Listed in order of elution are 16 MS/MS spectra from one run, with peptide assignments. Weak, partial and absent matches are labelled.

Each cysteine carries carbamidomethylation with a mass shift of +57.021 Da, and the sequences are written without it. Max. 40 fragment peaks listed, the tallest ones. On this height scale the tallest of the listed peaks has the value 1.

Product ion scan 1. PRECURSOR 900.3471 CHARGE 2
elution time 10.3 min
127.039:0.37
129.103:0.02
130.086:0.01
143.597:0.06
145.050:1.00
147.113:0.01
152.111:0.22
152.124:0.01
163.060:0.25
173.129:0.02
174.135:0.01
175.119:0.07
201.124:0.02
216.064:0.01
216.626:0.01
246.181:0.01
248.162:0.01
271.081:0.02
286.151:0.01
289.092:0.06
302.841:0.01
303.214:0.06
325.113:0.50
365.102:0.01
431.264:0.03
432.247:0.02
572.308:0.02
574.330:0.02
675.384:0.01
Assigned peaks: no assignments
Best hit: unidentified

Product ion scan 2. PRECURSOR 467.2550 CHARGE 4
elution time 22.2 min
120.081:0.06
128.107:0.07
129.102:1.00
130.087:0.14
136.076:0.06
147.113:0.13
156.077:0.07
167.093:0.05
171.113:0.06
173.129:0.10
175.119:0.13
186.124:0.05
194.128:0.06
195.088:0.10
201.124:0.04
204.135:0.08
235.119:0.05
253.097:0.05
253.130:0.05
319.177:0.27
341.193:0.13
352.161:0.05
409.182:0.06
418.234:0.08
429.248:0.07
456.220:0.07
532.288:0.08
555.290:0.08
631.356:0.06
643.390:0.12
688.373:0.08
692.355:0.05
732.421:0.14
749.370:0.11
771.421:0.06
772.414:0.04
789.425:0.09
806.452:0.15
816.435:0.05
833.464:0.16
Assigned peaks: no assignments
Best hit: no reliable match

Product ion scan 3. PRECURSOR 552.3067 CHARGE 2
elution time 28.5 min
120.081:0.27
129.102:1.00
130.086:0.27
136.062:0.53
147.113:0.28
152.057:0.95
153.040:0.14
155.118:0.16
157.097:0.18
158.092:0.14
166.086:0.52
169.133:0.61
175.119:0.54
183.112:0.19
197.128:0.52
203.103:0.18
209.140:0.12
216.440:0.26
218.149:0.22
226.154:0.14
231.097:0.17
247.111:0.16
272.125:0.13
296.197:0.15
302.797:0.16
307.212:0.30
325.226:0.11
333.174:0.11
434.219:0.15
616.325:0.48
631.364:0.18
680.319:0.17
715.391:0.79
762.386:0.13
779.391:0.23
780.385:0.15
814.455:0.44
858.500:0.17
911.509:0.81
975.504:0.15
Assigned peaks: no assignments
Best hit: not identified

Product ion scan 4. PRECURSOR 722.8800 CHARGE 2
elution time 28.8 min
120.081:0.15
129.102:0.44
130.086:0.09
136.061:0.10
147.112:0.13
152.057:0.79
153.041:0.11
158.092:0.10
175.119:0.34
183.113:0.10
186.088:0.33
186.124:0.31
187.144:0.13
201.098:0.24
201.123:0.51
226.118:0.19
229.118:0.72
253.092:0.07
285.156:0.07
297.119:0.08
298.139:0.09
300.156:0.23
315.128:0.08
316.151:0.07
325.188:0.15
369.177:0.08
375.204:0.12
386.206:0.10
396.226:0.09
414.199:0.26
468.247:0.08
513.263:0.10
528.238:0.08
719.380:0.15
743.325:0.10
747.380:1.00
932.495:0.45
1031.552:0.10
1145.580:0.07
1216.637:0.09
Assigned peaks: no assignments
Best hit: unidentified

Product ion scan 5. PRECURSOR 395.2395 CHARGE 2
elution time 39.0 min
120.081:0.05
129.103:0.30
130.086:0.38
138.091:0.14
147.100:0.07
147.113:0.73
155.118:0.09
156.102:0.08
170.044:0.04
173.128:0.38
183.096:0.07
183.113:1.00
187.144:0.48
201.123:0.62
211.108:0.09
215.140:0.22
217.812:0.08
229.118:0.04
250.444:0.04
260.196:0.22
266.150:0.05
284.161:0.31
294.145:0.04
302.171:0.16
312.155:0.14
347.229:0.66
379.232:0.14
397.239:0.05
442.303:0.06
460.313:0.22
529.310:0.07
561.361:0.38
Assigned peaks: 147.113 y1+, 260.196 y2+, 347.229 y3+, 460.313 y4+, 561.361 y5+, 229.118 b2+, 129.103 y1-H2O+, 130.086 y1-NH3+, 442.303 y4-H2O+, 211.108 b2-H2O+, 312.155 b3-H2O+, 201.123 a2+, 302.171 a3+, 187.144 int. TL-CO, 215.140 int. TL
Best hit: EVTLSIK 90%

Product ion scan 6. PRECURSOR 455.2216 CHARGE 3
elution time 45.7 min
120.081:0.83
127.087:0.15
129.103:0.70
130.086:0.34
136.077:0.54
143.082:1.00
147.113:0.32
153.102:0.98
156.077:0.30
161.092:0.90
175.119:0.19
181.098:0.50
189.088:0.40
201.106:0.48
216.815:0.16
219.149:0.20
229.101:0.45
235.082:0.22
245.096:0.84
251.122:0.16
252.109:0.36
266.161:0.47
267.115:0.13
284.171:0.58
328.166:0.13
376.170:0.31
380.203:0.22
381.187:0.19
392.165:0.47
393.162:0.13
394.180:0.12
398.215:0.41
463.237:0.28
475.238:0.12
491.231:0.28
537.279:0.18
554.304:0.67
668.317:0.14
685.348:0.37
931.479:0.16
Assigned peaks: no assignments
Best hit: unidentified

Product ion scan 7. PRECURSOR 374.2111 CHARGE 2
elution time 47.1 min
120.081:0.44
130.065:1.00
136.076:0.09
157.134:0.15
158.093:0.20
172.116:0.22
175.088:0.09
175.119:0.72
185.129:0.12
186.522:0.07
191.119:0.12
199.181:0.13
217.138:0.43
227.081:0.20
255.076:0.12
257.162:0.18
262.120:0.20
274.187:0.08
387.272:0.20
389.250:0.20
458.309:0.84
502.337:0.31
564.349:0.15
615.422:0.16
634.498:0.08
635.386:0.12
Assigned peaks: no assignments
Best hit: no peptide assigned

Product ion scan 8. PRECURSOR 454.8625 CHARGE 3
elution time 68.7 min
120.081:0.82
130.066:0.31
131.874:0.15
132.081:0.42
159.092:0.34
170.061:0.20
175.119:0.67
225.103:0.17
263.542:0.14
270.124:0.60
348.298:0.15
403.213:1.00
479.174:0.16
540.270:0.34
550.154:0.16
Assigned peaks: 175.119 y1+, 403.213 y3+, 540.270 y4+, 120.081 imm. F, 159.092 imm. W
Best hit: EWMDNFHPMR 80%

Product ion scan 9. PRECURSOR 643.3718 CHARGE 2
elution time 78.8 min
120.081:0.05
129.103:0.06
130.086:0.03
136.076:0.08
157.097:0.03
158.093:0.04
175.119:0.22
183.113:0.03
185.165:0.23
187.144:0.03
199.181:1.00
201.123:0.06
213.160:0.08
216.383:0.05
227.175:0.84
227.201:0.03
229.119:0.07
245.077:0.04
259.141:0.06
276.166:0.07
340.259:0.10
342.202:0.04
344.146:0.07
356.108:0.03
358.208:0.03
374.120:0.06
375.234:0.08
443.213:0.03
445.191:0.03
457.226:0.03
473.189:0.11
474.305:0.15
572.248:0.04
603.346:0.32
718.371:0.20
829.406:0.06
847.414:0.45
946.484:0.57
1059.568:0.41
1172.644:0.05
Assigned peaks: no assignments
Best hit: no peptide assigned

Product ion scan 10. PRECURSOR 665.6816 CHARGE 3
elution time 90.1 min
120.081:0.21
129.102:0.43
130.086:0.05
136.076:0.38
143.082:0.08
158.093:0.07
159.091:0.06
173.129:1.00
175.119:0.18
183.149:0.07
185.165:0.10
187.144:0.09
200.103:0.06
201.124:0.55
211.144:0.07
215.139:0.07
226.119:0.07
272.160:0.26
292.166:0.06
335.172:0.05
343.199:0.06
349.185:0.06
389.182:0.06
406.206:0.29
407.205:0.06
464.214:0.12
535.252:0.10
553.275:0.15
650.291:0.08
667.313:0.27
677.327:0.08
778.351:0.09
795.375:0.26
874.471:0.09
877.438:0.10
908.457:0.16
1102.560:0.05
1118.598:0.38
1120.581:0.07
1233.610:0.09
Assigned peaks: no assignments
Best hit: no confident match

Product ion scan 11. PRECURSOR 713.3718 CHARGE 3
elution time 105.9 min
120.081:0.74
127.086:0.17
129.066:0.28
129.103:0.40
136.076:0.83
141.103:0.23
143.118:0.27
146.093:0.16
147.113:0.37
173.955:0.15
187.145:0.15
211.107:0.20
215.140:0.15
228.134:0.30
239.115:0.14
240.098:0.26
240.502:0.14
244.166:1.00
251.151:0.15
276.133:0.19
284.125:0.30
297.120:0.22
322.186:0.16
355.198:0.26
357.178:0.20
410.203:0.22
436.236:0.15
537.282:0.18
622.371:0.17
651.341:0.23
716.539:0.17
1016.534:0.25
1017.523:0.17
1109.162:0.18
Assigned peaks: 147.113 y1+, 244.166 y2+, 1016.534 y9+, 129.103 y1-H2O+, 355.198 y3-NH3+, 239.115 b2-H2O+, 240.098 b2-NH3+, 297.120 b3-NH3+, 410.203 b4-NH3+, 537.282 b5-H2O+, 651.341 b6-NH3+, 187.145 int. TL-CO, 215.140 int. TL, 251.151 int. LH, 276.133 int. FQ, 284.125 int. PAD, 120.081 imm. F, 136.076 imm. Y
Best hit: QQGIQLHGPYPADTLFQPK 60%

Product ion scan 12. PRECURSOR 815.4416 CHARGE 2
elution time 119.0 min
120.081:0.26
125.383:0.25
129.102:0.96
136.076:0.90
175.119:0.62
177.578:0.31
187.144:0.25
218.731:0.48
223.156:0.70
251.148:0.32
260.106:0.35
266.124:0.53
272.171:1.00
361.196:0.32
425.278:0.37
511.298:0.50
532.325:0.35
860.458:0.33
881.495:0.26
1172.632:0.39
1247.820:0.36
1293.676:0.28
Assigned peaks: 175.119 y1+, 272.171 y2+, 860.458 y7+, 1172.632 y10+, 260.106 b3+, 136.076 imm. Y
Best hit: AGMVVVNVNPLYTPR 70%

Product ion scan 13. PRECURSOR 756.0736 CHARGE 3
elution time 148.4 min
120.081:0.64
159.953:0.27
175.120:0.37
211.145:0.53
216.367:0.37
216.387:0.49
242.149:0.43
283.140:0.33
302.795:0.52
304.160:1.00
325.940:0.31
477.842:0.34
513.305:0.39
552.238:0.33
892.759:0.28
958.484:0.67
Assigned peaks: 175.120 y1+, 304.160 y2+, 958.484 y9+, 513.305 b5+, 242.149 int. IGA, 283.140 int. PGQ
Best hit: SALQLLPGQGETIGAQLVADER 60%

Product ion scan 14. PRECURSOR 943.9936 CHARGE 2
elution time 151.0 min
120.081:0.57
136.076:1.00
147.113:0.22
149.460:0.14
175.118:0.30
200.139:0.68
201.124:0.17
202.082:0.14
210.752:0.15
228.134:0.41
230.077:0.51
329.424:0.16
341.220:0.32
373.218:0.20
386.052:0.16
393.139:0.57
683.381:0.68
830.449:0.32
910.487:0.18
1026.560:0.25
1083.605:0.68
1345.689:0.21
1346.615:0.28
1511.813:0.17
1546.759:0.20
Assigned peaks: no assignments
Best hit: no peptide assigned

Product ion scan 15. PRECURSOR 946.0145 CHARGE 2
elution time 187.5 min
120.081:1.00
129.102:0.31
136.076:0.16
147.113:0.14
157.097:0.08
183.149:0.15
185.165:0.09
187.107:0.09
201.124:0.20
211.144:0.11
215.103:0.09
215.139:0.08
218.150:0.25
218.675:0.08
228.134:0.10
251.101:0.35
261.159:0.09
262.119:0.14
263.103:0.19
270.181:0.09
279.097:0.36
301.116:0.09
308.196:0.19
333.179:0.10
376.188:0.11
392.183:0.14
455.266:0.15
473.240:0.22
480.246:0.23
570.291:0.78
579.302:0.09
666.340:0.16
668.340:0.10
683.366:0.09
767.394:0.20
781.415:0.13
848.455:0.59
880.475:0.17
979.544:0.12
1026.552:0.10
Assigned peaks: no assignments
Best hit: unassigned
Some peaks fit a peptide that may have been co-isolated: GVLGYTEDAVVSTDFNGEVLTSVFDAK (3+, m/z 945.13): 147.113 y1+, 157.097 b2+, 218.150 y2+, 270.181 b3+, 333.179 y3+, 480.246 y4+, 767.394 y7+, 880.475 y8+, 979.544 y9+

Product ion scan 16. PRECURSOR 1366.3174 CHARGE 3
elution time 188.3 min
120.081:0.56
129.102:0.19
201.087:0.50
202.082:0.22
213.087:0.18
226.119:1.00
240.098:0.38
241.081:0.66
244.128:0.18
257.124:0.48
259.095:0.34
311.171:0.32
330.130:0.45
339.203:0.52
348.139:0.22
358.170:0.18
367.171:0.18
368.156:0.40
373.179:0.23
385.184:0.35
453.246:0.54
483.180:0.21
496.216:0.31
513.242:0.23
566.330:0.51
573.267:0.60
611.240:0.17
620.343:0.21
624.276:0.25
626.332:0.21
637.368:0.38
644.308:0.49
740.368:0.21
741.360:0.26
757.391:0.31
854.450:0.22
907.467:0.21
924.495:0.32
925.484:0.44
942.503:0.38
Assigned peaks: 348.139 y3+, 942.503 b9+, 201.087 y2-H2O+, 330.130 y3-H2O+, 385.184 b4-H2O+, 513.242 b5-H2O+, 626.332 b6-H2O+, 740.368 b7-H2O+, 741.360 b7-NH3+, 854.450 b8-NH3+, 924.495 b9-H2O+, 925.484 b9-NH3+, 226.119 int. SGV-H2O, 244.128 int. SGV, 257.124 int. AAN, 311.171 int. PVN, 339.203 int. PQL, 358.170 int. NSGV, 453.246 int. PQLN, 566.330 int. PQLNL, 573.267 int. PVNFD, 637.368 int. PQLNLA, 644.308 int. PVNFDA, 120.081 imm. F
Best hit: GTFPQLNLAPVNFDALFMNYLQQQQQQDAANSGVEEA 60%

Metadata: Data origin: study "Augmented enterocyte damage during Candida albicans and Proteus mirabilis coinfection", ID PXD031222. Organisms in this study: Candida albicans and Proteus mirabilis HI4320. Pellets were bead-beaten in SDS lysis buffer; supernatants were concentrated on C4 SPE. Proteins were reduced, alkylated, acetone-precipitated and digested with trypsin/LysC. Nano-LC on a 50 cm C18 column, positive ESI, Q Exactive HF data-dependent Top15 HCD, label-free. Experimental condition: strain: HI4320; medium: KBM cell culture medium; treatment: none (unconditioned medium); time: 5 h. Protease used: trypsin. Instrument of acquisition: Q Exactive HF.